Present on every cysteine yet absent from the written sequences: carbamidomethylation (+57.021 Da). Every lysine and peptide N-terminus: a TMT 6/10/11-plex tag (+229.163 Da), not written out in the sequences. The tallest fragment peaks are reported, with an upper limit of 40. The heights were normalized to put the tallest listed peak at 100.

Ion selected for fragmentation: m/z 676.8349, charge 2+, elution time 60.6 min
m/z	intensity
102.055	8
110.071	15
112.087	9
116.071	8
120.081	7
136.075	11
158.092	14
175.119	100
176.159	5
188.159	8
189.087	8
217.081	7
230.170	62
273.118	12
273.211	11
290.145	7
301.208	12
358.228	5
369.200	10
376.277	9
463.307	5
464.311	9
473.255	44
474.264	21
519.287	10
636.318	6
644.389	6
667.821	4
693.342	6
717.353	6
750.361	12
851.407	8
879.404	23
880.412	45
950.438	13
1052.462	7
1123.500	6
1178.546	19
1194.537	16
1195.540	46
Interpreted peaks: 175.119 y(1)+, 290.145 y(2)+, 474.264 y(4)+, 717.353 y(7)+, 880.412 y(8)+, 1052.462 y(10)+, 301.208 b(1)+, 358.228 b(2)+, 473.255 b(3)+, 636.318 b(4)+, 693.342 b(5)+, 750.361 b(6)+, 879.404 b(7)+, 950.438 b(8)+, 1178.546 b(10)+, 158.092 y(1)-NH3+, 273.118 y(2)-NH3+, 273.211 a(1)+, 851.407 a(7)+, 102.055 imm E, 112.087 imm R-NH3, 136.075 imm Y, 230.170 tag ion
Match: AGDYGGEALDR, very strong
Modifications: only the fixed ones; Chemical formula: C54[13C]4H90N15[15N]O21; Monoisotopic mass: 1351.6571 Da; Cleavages seen: 10 of 10; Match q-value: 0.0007; Neutral mass: 1351.655 Da; Specificity: one end was not made by the enzyme; Residues whose order the peaks leave open: none

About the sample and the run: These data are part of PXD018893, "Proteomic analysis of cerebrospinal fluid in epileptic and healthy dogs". Sample from Canis lupus familiaris. CSF proteins (35 µg) reduced, alkylated, acetone-precipitated, trypsin-digested, TMT sixplex labelled with pooled internal standard; nanoLC on 50 cm PepMap C18, 120 min gradient, Q Exactive Plus positive mode DDA Top8 with HCD. Conditions of this sample: material: cerebrospinal fluid. Cleaved with trypsin. The instrument was Q Exactive Plus.